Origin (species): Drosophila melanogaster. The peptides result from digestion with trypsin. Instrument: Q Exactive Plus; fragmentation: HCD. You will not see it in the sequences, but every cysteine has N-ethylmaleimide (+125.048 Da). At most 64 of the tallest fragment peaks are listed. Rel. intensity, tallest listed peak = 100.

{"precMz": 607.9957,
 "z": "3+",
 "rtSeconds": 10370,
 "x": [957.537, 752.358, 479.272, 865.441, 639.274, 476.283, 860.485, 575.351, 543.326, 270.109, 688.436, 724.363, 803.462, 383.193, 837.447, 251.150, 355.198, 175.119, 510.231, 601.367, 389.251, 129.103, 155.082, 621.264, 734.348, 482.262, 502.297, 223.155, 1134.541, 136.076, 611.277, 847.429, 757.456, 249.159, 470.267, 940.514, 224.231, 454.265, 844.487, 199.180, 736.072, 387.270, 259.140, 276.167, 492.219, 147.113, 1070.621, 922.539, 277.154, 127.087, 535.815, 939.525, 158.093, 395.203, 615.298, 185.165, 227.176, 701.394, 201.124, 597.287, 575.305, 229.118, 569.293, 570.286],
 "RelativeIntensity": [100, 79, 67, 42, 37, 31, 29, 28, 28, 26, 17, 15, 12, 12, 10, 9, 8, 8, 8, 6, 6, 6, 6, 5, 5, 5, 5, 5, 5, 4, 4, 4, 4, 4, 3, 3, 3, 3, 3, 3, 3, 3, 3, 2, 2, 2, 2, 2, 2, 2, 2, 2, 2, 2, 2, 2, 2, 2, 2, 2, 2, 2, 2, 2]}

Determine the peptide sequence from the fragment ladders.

The neutral mass of the precursor (m/z 607.9957, 3+) is 1820.965 Da.

y ions, from the C-terminus, starting at water plus a proton (19.018):
y1 175.119: +156.101 = R
y2 276.167: +101.048 = T
y3 389.251: +113.084 = L/I
y4 476.283: +87.032 = S
y5 575.351: +99.068 = V
y6 688.436: +113.085 = L/I
y7 803.462: +115.026 = D
y8 860.485: +57.023 = G
y9 957.537: +97.052 = P
y10 1070.621: +113.084 = L/I
Between the last y ion and the whole peptide (MH+): 751.35 = an unassigned stretch

Reading the b ions from the N-terminus, with a proton (1.007) as the start:
b2 251.150: +250.143 = a mass that would fit H + L/I
b4 395.203: +144.053 = a mass that would fit G + S
b5 510.231: +115.028 = D
b6 639.274: +129.043 = E
b7 752.358: +113.084 = L/I
b8 865.441: +113.083 = L/I
b ion 1134.541: +269.100 = an unassigned stretch

These steps get as far as {250.143}{144.053}DELLPGDLVSLTR, leaving the gaps open. Read L as L or I.

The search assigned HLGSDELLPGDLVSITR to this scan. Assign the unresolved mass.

- HL: calculated 250.143, observed 250.143
- GS: calculated 144.053, observed 144.053
Whole peptide: calculated 1820.963 Da, measured 1820.965.

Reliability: 0.99
Explained peaks: 175.119 = y1, 276.167 = y2, 389.251 = y3, 476.283 = y4, 575.351 = y5, 688.436 = y6, 803.462 = y7, 860.485 = y8, 957.537 = y9, 479.272 = y9++, 1070.621 = y10, 535.815 = y10++, 251.150 = b2, 395.203 = b4, 510.231 = b5, 639.274 = b6, 752.358 = b7, 865.441 = b8, 1134.541 = b11, 158.093 = y1-NH3, 259.140 = y2-NH3, 939.525 = y9-H2O, 940.514 = y9-NH3, 470.267 = y9-H2O++, 492.219 = b5-H2O, 621.264 = b6-H2O, 734.348 = b7-H2O, 847.429 = b8-H2O, 223.155 = a2, 611.277 = a6, 724.363 = a7, 837.447 = a8, 127.087 = internal PG-CO, 155.082 = internal PG, 199.180 = internal LL-CO, 201.124 = internal SI, 227.176 = internal LL, 229.118 = internal DL, 270.109 = internal PGD, 383.193 = internal LPGD, 482.262 = internal PGDLV, 569.293 = internal PGDLVS